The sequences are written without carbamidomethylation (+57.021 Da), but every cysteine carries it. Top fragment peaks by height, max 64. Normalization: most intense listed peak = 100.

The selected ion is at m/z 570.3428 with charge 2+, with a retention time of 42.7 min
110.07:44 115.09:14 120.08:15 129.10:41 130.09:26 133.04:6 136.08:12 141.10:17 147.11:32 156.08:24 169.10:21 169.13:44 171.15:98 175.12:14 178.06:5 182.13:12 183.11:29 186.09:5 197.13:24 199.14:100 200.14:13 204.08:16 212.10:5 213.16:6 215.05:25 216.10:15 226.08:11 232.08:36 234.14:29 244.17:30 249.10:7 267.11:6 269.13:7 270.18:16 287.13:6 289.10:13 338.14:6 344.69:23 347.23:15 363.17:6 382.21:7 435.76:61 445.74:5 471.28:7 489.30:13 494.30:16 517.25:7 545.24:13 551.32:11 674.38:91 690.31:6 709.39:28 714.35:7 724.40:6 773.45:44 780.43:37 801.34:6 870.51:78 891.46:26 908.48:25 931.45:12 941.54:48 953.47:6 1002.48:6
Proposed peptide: VVAPVGQTQLK (prob. 99%)
Elemental formula: C51H90N14O15
Precursor mass error: +0.0 ppm
Matched intensity: 55%
Bond coverage: 6 of 10
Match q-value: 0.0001
Species: Solanum lycopersicum
Residues whose order the peaks leave open: G6-Q7, T8-L10
Marked peaks:
129.10  y1-H2O
130.09  y1-NH3
141.10  internal-AP-CO
147.11  y1
169.10  internal-AP
169.13  internal-PV-CO
171.15  a2
186.09  internal-GQ
197.13  internal-PV
199.14  b2
269.13  internal-GQT-H2O
270.18  b3
287.13  internal-GQT
382.21  internal-PVGQ
435.76  y8²⁺
471.28  y9²⁺
489.30  y4
674.38  y6
773.45  y7
870.51  y8
941.54  y9
Another precursor seems to contribute: ACQASQFLSK, 2+, precursor 570.28. Ions: b2 232.08, y2 234.14, y3 347.23, y4 494.30, y7 780.43, y8 908.48

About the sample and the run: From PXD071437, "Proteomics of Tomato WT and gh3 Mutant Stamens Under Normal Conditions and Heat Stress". Species of origin: Solanum lycopersicum. Proteomes of tomato Micro-Tom wild type and gh3 mutant stamens are compared. Stamens from 10 mm buds were sampled under normal conditions and after 5 days of heat stress. The design tests genotype and heat effects. Sample conditions: strain: Micro-Tom; material: stamens from 10 mm floral buds. The protease here was trypsin. Source instrument: Q Exactive.